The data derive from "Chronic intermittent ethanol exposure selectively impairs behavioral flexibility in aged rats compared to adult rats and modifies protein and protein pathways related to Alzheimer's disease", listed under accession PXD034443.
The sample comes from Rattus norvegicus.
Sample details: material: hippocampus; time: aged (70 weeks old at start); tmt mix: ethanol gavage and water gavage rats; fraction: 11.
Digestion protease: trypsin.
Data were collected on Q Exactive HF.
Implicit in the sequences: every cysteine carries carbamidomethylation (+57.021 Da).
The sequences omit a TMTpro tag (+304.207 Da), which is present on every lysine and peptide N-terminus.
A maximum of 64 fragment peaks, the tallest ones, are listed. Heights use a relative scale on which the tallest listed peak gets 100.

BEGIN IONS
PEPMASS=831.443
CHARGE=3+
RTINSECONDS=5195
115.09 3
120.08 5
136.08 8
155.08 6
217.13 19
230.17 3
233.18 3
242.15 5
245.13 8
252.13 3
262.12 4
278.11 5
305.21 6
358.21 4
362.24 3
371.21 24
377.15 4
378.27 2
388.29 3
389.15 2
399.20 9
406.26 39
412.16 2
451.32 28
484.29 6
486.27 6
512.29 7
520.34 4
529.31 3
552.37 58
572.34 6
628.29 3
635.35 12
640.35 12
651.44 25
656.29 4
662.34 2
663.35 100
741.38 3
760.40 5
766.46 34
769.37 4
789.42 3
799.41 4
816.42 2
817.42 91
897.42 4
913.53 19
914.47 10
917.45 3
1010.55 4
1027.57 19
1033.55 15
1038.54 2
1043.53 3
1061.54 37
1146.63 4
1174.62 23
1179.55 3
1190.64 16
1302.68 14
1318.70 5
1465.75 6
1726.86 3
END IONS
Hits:
* TPCPGPFLQYNFDVTK (0.99)
Chemical formula: C103[13C]14H176N22[15N]4O31S; Monoisotopic mass: 2491.3067 Da; Share of listed intensity explained: 89%; Backbone bonds with an ion: 14 of 15; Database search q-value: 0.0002; Protein match: Propionate--CoA ligase (Acss2, A0A8I6GJ11); Location: 87-102; Species: Rattus norvegicus; Residues the ladder does not order: P2-C3
What each peak is: imm. F (120.08); imm. Y (136.08); internal-PG (155.08); internal-PF-CO (217.13); internal-LQ (242.15); internal-PF (245.13); internal-PGP (252.13); internal-NF (262.12); internal-YN (278.11); cleaved tag (305.21); internal-PFL (358.21); internal-NFD (377.15); a(1) (378.27); internal-PGPF (399.20); b(1) (406.26); internal-PCPG (412.16); y(1) (451.32); internal-PFLQ (486.27); internal-PGPFL (512.29); y(2) (552.37); a(3) (635.35); internal-PGPFLQ (640.35); y(3) (651.44); internal-PCPGPF (656.29); b(3) (663.35); b(4) (760.40); y(4) (766.46); a(5) (789.42); b(5)-H2O (799.41); b(5) (817.42); y(5) (913.53); b(6) (914.47); y(6)-NH3 (1010.55); y(6) (1027.57); a(7) (1033.55); b(7)-H2O (1043.53); b(7) (1061.54); a(8) (1146.63); b(8) (1174.62); y(7) (1190.64); b(9) (1302.68); y(8) (1318.70); b(10) (1465.75); b(12) (1726.86)